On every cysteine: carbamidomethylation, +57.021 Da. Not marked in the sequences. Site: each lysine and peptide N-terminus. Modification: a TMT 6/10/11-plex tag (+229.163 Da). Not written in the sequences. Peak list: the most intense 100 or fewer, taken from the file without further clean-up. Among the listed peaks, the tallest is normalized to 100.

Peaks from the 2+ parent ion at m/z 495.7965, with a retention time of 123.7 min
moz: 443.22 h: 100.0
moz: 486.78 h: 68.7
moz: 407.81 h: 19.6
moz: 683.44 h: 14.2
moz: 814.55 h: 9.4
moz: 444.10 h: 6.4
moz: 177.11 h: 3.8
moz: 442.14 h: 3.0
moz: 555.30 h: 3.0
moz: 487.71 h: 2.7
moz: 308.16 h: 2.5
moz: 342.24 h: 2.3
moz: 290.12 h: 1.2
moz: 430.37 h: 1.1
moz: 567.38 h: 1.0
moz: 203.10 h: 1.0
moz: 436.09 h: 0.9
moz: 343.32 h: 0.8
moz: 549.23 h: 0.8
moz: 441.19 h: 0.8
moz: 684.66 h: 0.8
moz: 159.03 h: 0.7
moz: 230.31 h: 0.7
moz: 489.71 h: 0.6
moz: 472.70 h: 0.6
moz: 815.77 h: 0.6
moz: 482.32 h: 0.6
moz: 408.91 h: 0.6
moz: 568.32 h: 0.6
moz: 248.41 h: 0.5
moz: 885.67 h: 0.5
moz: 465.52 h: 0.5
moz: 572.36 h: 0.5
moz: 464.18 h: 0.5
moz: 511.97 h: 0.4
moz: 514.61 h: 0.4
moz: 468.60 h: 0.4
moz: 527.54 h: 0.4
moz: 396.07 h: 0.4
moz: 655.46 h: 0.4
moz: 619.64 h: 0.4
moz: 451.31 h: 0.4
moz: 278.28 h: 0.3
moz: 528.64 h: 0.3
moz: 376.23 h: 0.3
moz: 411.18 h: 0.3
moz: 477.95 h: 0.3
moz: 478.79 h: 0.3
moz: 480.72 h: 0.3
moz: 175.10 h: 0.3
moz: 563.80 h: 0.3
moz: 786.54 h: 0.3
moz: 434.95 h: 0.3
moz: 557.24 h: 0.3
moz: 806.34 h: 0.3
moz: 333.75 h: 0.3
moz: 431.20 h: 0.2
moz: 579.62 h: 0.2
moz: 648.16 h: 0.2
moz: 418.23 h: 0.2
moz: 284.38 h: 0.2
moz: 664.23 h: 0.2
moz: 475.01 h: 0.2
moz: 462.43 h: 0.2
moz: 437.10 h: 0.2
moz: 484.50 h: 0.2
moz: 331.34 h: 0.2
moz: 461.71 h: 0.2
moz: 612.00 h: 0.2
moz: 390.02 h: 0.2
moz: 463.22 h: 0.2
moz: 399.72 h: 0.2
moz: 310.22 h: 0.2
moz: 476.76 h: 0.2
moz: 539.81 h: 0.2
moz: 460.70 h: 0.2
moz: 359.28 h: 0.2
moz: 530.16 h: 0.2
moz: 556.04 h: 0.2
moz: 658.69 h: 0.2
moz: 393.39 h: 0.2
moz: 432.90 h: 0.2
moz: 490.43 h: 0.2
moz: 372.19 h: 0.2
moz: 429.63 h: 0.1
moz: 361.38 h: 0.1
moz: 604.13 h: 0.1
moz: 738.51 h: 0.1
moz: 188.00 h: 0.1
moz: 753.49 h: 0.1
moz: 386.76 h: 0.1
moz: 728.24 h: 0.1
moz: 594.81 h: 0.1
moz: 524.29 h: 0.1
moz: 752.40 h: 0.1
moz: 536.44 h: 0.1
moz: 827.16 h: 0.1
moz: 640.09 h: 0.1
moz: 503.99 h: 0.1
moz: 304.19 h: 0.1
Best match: LVLQMAS
Estimated confidence: 99%
Alternatives: none found
Mods: only the fixed ones
Elemental formula: C41[13C]4H80N9[15N]O12S
Theoretical neutral mass: 989.5782 Da
Error: +0.2 ppm
Bonds covered: 4 of 6
Species: Paratrimastix pyriformis
Peptide ends: one end was not made by the enzyme
Matched peaks:
177.11: y2
308.16: y3
442.14: b2
486.78: precursor-H2O(2+)
555.30: b3
683.44: b4
814.55: b5

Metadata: Sampled organism(s): Paratrimastix pyriformis. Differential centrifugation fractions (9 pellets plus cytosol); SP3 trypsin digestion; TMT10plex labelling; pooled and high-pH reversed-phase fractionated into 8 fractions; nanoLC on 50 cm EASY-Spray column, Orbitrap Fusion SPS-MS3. Sample conditions: material: cells; tmt channels: differential centrifugation subcellular fractions (LOPIT). For digestion, trypsin was used. Fragmentation was carried out by CID, with Orbitrap Fusion as the instrument. MS2 resolution: low (0.5 m/z tolerance).